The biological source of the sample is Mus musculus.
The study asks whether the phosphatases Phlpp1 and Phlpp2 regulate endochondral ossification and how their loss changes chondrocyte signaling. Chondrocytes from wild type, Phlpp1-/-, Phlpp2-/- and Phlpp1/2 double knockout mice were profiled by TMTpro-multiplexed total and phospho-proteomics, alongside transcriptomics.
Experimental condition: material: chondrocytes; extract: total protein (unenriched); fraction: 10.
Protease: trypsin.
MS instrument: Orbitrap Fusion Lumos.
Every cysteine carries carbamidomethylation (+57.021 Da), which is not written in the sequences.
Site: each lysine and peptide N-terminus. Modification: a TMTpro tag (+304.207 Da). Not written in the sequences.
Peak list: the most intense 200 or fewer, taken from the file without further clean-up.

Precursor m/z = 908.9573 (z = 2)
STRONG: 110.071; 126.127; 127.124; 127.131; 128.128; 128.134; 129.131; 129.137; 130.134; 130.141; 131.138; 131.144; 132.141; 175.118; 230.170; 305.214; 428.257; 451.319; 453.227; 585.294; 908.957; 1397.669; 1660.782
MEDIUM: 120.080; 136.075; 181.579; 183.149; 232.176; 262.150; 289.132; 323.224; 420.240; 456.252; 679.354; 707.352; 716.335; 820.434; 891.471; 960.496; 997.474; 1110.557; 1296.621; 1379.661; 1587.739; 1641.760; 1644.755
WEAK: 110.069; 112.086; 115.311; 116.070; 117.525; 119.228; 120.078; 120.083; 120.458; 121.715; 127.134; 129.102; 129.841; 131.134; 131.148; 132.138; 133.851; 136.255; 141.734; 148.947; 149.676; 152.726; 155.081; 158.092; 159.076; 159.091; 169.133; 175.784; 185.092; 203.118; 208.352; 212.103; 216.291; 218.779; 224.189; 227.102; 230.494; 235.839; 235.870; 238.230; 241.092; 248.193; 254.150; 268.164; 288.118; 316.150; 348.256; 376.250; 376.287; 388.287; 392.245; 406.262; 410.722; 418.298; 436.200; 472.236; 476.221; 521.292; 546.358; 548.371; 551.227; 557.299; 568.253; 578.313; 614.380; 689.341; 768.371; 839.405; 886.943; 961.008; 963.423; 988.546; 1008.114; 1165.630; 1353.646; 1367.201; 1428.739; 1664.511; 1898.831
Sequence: DTGELASASLDFMR [99%]
Modified residues: only the fixed ones
Formula: C71[13C]7H126N18[15N]2O27S
Monoisotopic mass: 1815.8998 Da
Precursor error: +0.2 ppm
Backbone bonds with an ion: 11 of 13
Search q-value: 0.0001
Source protein: Protein virilizer homolog (Virma, A2AIV2)
Residues: 1388-1401
Marked peaks:
130.134: tag reporter
130.141: tag reporter
129.131: tag reporter
128.128: tag reporter
131.138: tag reporter
132.141: tag reporter
128.134: tag reporter
126.127: tag reporter
131.144: tag reporter
127.124: tag reporter
127.131: tag reporter
129.137: tag reporter
453.227: y3
908.957: precursor²⁺
175.118: y1
1397.669: y13
305.214: tag ion
707.352: b4
120.080: immonium F
420.240: b1
1110.557: y10
891.471: b6
997.474: y9
289.132: y2-NH3
820.434: b5
1296.621: y12
1379.661: y13-H2O
960.496: b7-H2O
679.354: a4
436.200: y3-NH3
839.405: y7
768.371: y6
131.134: tag reporter
132.138: tag reporter
288.118: internal-TGE
316.150: internal-SLD
392.245: a1
578.313: b3
127.134: tag reporter
689.341: b4-H2O
158.092: y1-NH3
568.253: y4
551.227: y4-NH3
131.148: tag reporter
521.292: b2
112.086: immonium R-NH3